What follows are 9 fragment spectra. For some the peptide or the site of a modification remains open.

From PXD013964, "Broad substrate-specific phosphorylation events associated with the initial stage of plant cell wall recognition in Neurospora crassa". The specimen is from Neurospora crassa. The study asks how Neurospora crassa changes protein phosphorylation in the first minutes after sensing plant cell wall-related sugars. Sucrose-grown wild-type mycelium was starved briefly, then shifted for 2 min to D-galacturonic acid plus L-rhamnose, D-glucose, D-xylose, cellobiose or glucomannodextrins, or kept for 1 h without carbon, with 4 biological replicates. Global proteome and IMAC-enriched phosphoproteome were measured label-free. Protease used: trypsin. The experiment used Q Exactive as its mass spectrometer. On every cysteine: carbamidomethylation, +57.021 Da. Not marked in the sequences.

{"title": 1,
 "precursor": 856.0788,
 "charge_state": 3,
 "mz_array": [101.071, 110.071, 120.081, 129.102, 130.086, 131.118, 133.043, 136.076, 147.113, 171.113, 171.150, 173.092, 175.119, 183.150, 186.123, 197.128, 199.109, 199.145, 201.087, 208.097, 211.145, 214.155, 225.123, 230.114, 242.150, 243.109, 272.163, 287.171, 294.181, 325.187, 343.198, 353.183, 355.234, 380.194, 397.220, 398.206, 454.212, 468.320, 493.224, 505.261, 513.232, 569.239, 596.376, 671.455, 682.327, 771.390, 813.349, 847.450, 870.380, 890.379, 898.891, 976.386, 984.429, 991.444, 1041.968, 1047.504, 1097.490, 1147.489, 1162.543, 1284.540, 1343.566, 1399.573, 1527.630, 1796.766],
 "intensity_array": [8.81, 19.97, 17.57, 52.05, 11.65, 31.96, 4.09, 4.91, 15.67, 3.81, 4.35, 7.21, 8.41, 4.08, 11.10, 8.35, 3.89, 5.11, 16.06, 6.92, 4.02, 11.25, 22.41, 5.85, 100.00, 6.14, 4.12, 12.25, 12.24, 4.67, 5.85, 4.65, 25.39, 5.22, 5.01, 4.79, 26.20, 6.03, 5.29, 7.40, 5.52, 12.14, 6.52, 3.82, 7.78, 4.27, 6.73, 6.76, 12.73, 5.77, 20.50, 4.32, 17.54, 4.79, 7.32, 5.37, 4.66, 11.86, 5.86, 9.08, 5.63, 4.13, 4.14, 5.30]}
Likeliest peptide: IQLQTGKPTAGADHYNGMLDCFK as its M+1 isotope
P(correct): 99%
Identified fragments:
242.150	b2
129.102	y1-H2O
454.212	y3
355.234	b3
225.123	b2-NH3
898.891	y16 2+
110.071	immonium H
120.081	immonium F
984.429	y8
147.113	y1
870.380	y7
287.171	int. TGK
294.181	y2
569.239	y4
1147.489	y9
130.086	y1-NH3
214.155	a2
186.123	int. GK
1284.540	y10
101.071	immonium Q
682.327	y5
1041.968	y19 2+
173.092	int. TA
1162.543	y21 2+
343.198	int. LQT
230.114	int. QT
890.379	y16-NH3 2+
513.232	int. PTAGAD
1047.504	b20-H2O 2+
1796.766	y16
136.076	immonium Y
991.444	y18 2+
398.206	int. PTAGA
325.187	int. LQT-H2O
1097.490	y20-NH3 2+
1527.630	y13
1399.573	y11
133.043	immonium C(cam)
199.109	int. PT
171.113	int. PT-CO

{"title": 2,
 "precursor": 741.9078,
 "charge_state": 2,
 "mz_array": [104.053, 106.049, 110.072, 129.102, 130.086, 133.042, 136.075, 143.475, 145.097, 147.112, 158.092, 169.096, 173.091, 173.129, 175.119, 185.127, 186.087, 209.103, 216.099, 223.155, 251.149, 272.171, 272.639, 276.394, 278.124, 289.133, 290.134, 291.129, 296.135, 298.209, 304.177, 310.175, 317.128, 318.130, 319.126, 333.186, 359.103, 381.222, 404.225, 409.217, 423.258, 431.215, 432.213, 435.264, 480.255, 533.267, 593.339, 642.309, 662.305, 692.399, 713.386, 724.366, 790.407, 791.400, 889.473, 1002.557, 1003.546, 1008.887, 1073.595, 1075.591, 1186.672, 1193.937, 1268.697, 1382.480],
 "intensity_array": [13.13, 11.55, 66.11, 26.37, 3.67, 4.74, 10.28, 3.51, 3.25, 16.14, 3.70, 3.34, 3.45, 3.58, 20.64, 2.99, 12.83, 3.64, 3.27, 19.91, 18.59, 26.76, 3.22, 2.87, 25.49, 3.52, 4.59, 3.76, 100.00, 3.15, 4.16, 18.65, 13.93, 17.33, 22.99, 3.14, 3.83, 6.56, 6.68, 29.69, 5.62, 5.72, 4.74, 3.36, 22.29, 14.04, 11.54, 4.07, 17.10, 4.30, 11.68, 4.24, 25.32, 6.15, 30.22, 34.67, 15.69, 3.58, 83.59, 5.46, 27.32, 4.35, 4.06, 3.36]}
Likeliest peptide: SAHIALVKEEATGR as its M+1 isotope
P(correct): 99%
Identified fragments:
296.135	b3
1073.595	y10
110.072	immonium H
1002.557	y9
889.473	y8
409.217	b4
1186.672	y11
278.124	b3-H2O
790.407	y7
480.255	b5
175.119	y1
223.155	int. HI-CO
251.149	int. HI
662.305	y6
533.267	y5
593.339	b6
404.225	y4
381.222	a4
158.092	y1-NH3
209.103	int. AH
173.091	int. AT
145.097	int. AT-CO
333.186	y3
185.127	int. IA

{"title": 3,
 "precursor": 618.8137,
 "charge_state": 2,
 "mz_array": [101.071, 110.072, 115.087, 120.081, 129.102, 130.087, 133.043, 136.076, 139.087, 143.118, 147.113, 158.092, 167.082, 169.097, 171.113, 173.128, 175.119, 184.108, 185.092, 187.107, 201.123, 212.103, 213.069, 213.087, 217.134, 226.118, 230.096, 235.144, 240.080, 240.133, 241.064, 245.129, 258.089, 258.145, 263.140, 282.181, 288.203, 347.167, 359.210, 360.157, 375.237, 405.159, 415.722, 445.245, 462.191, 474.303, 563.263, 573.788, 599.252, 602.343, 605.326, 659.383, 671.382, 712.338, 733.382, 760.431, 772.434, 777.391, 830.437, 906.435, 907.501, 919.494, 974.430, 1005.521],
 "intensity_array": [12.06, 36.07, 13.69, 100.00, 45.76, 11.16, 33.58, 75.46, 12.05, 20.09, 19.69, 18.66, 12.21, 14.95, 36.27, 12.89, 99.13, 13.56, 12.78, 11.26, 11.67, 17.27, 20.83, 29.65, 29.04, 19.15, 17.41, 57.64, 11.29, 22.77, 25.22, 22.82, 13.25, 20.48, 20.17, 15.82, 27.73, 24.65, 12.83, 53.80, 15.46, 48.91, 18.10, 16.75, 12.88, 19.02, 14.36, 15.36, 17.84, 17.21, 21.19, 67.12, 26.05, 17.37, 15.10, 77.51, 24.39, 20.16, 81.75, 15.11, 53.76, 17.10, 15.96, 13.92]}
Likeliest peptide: QTVETLMAGER as its M+2 isotope
P(correct): 85%
Also possible: something unlisted 15%
Identified fragments:
175.119	y1
213.087	b2-NH3
777.391	y7
158.092	y1-NH3
212.103	b2-H2O
906.435	y8
563.263	y5
101.071	a1

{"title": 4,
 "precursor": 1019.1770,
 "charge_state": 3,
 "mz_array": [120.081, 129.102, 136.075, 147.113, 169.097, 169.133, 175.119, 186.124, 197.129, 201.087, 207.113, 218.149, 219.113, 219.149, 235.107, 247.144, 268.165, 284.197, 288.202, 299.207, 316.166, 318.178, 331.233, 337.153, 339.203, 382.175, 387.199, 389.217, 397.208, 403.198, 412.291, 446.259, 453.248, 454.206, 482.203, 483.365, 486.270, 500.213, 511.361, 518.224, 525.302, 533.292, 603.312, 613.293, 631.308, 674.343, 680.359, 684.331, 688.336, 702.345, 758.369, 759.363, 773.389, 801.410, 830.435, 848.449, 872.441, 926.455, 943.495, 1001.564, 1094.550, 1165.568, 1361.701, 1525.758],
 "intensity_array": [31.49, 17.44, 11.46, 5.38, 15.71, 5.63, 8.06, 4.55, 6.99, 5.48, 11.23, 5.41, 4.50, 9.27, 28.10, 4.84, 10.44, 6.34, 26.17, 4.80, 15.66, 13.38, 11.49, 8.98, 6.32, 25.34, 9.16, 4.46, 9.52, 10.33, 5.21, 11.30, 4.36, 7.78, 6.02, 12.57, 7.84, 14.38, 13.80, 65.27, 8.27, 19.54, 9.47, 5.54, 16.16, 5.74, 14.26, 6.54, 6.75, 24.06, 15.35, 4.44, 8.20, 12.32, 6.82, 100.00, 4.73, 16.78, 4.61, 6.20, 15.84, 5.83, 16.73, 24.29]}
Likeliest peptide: YAFVATEGEAEPVAEKPVAPAPAPVEDGNK as its M+2 isotope
P(correct): 90%
Identified fragments:
120.081	immonium F
235.107	b2
382.175	b3
129.102	y1-H2O
926.455	y9
1361.701	y14
1094.550	y11
758.369	y7
318.178	y3
801.410	y16-NH3 2+
136.075	immonium Y
207.113	a2
268.165	int. PVA
397.208	int. AEPV
525.302	int. PVAEK
339.203	int. VAPA
1165.568	y12
147.113	y1
943.495	y19 2+
389.217	int. AFVA

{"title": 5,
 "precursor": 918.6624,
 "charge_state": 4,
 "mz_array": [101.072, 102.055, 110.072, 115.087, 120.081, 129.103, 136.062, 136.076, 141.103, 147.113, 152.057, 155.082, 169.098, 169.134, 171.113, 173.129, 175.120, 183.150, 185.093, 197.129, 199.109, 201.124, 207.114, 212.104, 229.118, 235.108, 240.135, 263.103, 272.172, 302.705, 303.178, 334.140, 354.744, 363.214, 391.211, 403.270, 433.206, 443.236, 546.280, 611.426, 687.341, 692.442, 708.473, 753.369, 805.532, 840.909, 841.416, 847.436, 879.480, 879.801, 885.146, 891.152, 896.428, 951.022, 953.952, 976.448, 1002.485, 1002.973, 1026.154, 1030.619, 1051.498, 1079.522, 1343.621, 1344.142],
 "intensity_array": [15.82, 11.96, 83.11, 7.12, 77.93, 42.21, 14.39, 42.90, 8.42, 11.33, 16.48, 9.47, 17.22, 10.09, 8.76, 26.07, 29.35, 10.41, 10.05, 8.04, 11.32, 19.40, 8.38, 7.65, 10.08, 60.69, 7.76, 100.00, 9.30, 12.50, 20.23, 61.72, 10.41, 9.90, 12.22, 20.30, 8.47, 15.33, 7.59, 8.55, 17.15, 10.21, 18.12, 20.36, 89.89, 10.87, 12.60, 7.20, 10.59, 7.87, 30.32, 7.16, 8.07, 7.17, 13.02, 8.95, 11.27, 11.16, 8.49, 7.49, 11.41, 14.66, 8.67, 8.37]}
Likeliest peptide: DFAYPVGHPMHYGPPPEPSRPPSGMTT[Phospho]PASEQR as its M+1 isotope
P(correct): 35%
Also possible: DFAYPVGHPMHYGPPPEPS[Phospho]RPPSGMTTPASEQR as its M+1 isotope 20%; DFAYPVGHPMHYGPPPEPSRPPS[Phospho]GMTTPASEQR as its M+1 isotope 15%; DFAYPVGHPMHYGPPPEPSRPPSGMT[Phospho]TPASEQR as its M+1 isotope 10%; something unlisted 20%
Identified fragments, assuming the first:
263.103	b2
110.072	immonium H
120.081	immonium F
334.140	b3
235.108	a2
136.076	immonium Y
175.120	y1
303.178	y2
169.098	int. PA
687.341	y6
101.072	immonium Q
1079.522	y21-H3PO4 2+
953.952	y18-H3PO4 2+
841.416	y16-H3PO4 2+ isotope
391.211	int. PVGH
102.055	immonium E
840.909	y16-H3PO4 2+
169.134	int. PV-CO
185.093	int. PS
155.082	int. GP
1343.621	y25-H3PO4 2+
141.103	int. PA-CO
197.129	int. PV

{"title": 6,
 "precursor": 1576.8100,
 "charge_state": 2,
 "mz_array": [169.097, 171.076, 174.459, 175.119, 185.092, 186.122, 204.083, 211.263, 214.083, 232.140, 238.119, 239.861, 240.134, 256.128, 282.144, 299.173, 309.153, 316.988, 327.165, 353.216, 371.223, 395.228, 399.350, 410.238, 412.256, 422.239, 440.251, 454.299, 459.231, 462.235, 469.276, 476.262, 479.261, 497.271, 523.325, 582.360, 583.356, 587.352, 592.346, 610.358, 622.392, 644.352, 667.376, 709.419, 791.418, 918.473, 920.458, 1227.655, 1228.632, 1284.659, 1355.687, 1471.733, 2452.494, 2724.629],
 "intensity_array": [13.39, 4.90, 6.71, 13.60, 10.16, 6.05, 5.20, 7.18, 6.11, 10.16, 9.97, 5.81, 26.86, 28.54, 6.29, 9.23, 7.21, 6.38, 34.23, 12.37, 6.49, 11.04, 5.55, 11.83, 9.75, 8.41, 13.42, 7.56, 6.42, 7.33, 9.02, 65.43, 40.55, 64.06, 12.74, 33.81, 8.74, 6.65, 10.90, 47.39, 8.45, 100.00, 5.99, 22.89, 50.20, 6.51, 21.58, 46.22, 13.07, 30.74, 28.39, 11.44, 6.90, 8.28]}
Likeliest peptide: SPAALGIVAQSSNTGVNIDAGPPIEFPAPFGR as its M+2 isotope
P(correct): 35%
Also possible: SPAALGIVAQSSN[Deamidated]TGVNIDAGPPIEFPAPFGR as its M+1 isotope 30%; SPAALGIVAQSSNTGVN[Deamidated]IDAGPPIEFPAPFGR as its M+1 isotope 25%; SPAALGIVAQ[Deamidated]SSNTGVNIDAGPPIEFPAPFGR as its M+1 isotope 10%
Identified fragments, assuming the first:
644.352	y6
476.262	y4
497.271	b6
791.418	y7
610.358	b7
1227.655	y11
479.261	b6-H2O
327.165	b4
582.360	a7
1284.659	y12
256.128	b3
1355.687	y13
240.134	int. PAA
709.419	b8
920.458	y8
175.119	y1
440.251	b5
169.097	int. PA
523.325	int. PAALGI
353.216	int. PAAL
410.238	int. PAALG
592.346	b7-H2O
185.092	b2
232.140	y2
238.119	b3-H2O
412.256	a5
299.173	a4
469.276	a6
422.239	b5-H2O
309.153	b4-H2O
918.473	y18-H2O 2+
459.231	y4-NH3

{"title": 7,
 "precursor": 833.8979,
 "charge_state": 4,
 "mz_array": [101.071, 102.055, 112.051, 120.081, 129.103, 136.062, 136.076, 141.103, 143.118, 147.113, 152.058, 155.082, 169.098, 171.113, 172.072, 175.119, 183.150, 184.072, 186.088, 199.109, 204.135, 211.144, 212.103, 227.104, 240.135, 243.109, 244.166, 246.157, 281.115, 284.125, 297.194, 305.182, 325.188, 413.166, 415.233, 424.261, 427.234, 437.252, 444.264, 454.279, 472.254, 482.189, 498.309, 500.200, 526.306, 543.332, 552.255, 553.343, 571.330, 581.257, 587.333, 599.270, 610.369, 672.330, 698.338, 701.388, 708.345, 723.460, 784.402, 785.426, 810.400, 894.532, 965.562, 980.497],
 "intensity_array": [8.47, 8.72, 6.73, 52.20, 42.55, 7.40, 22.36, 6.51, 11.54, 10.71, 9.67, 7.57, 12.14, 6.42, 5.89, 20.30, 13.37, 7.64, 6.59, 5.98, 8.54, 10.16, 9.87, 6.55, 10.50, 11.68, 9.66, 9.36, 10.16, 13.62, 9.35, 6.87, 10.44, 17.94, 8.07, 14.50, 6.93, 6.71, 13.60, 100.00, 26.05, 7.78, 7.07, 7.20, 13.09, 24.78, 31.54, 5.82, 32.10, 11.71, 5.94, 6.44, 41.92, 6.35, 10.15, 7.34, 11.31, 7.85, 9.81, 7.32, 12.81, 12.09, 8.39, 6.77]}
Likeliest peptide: FGGPLVPGEESVVNGAGGQEGSN[Deamidated]GAAGNLGVPIS[Phospho]R as its M+1 isotope
P(correct): 40%
Also possible: FGGPLVPGEESVVN[Deamidated]GAGGQEGSNGAAGNLGVPIS[Phospho]R as its M+1 isotope 35%; FGGPLVPGEESVVNGAGGQEGSNGAAGNLGVPIS[Phospho]R as its M+2 isotope 15%
Identified fragments, assuming the first:
454.279	y4-H3PO4
120.081	immonium F
610.369	y6-H3PO4
571.330	b6
552.255	y4
472.254	b5
543.332	a6
175.119	y1
413.166	int. PGEE
284.125	int. PGE
444.264	a5
243.109	int. NGA
708.345	y6
325.188	int. GGPL
212.103	int. GGP
102.055	immonium E
101.071	immonium Q
965.562	y10-H3PO4
500.200	int. PGEES
186.088	int. GAG
599.270	int. PGEESV
553.343	y5-H3PO4

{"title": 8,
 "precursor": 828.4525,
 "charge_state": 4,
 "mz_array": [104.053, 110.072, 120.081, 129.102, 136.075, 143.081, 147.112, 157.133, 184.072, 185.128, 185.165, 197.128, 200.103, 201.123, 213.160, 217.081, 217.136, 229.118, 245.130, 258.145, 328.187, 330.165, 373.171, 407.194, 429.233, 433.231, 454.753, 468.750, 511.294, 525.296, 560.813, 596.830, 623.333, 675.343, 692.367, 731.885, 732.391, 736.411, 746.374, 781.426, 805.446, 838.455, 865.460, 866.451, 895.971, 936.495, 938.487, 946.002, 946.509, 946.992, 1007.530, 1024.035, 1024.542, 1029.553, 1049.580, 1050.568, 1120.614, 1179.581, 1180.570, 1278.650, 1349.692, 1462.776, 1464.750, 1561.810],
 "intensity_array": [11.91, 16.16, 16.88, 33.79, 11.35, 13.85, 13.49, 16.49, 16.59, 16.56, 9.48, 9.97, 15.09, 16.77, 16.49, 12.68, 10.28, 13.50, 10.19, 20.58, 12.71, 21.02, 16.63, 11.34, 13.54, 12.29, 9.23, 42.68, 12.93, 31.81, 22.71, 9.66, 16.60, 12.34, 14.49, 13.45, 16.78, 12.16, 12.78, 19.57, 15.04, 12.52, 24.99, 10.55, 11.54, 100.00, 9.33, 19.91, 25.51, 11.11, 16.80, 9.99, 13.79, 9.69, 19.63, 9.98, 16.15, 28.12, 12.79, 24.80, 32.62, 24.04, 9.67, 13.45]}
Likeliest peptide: MILHQIEALAAAGVTDIVLAVNYRPEIMEK as its M+2 isotope
P(correct): 99%
Identified fragments:
936.495	b8
468.750	b8 2+
129.102	y1-H2O
1349.692	y11
525.296	b9 2+
1179.581	y9
946.509	y16 2+ isotope
865.460	b7
1278.650	y10
1462.776	y12
560.813	b10 2+
330.165	int. TDI
258.145	y2-H2O
946.002	y16 2+
1049.580	b9
781.426	y13 2+
732.391	y12 2+ isotope
201.123	int. VT
373.171	int. GVTD
623.333	b5
185.128	int. AL
157.133	int. AL-CO
213.160	int. IV
110.072	immonium H
1120.614	b10
200.103	int. AAG
143.081	int. AA
1024.542	y18 2+ isotope
429.233	int. VTDI
229.118	int. DI
147.112	y1
731.885	y12 2+
1561.810	y13
746.374	y6
328.187	int. DIV
217.081	int. TD
675.343	y11 2+
433.231	b7 2+
736.411	b6
104.053	immonium M
136.075	immonium Y
407.194	y3
217.136	a2
245.130	b2
1024.035	y18 2+
1050.568	y19-H2O 2+
185.165	int. IV-CO

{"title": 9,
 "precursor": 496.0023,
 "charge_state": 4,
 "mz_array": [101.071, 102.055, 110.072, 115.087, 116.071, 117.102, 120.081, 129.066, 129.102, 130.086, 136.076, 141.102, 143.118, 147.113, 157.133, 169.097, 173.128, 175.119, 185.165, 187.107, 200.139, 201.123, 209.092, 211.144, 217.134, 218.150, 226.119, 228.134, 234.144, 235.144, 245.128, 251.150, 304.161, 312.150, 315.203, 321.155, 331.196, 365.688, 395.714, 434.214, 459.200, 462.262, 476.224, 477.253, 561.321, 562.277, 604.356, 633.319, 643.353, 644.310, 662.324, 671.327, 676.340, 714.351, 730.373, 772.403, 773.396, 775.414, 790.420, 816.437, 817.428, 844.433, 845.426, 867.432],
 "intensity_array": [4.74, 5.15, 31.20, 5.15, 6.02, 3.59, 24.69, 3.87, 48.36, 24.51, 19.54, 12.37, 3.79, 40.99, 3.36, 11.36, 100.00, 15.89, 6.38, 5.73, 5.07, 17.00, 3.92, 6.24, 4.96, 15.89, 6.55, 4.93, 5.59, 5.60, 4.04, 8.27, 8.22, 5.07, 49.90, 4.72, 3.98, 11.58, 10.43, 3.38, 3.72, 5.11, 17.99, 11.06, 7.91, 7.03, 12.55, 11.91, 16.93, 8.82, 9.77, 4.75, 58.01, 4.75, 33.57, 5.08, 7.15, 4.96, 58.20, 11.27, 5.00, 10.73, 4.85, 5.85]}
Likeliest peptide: VQDKPAPFTEHPTVEER as its M+1 isotope
P(correct): 90%
Identified fragments:
730.373	y6
110.072	immonium H
120.081	immonium F
175.119	y1
633.319	y5
365.688	y6 2+
662.324	y11-H2O 2+
304.161	y2
867.432	y7
102.055	immonium E
200.139	a2
228.134	b2
671.327	y11 2+
101.071	immonium Q